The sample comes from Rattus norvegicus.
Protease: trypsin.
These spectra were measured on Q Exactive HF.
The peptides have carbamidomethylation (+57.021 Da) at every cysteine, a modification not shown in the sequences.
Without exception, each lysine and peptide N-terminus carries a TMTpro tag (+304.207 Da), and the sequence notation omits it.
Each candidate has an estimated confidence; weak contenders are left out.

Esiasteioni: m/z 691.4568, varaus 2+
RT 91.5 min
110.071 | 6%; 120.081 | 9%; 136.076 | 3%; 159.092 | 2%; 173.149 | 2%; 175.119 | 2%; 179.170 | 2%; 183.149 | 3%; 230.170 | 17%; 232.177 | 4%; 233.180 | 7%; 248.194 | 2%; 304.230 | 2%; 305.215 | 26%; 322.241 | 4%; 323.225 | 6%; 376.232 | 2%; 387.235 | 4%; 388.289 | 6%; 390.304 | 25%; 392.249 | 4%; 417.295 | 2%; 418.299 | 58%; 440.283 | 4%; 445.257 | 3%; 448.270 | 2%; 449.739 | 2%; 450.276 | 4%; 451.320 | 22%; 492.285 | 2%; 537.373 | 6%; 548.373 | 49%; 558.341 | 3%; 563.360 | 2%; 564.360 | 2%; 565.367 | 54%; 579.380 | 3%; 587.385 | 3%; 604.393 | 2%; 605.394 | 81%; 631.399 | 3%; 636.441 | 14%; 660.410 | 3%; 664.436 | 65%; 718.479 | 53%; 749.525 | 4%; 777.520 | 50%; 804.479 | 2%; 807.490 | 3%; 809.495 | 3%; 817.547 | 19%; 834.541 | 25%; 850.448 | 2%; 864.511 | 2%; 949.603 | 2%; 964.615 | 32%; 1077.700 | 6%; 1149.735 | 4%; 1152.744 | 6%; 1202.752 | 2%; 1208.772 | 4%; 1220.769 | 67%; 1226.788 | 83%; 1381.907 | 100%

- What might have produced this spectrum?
  #1 IFVLGPK 99%

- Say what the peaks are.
  parent = 1381.907, y3 = 605.394, b3 = 664.436, b1 = 418.299, b2 = 565.367, y4 = 718.479, b4 = 777.520, y2 = 548.373, y6 = 964.615, intact tag = 305.215, a1 = 390.304, b5 = 834.541, y1 = 451.320, y5 = 817.547, a3 = 636.441, F immonium = 120.081, a2 = 537.373, a4 = 749.525, y3-H2O = 587.385

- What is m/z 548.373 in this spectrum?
  For m/z 548.373, the assignment is y2: the last 2 residues (PK), charge 1+.

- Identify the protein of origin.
  Elongation factor-like GTPase 1 (Efl1, A6JCK4), residues 522 to 528.

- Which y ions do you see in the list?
  y1, y2, y3, y4, y5 and y6.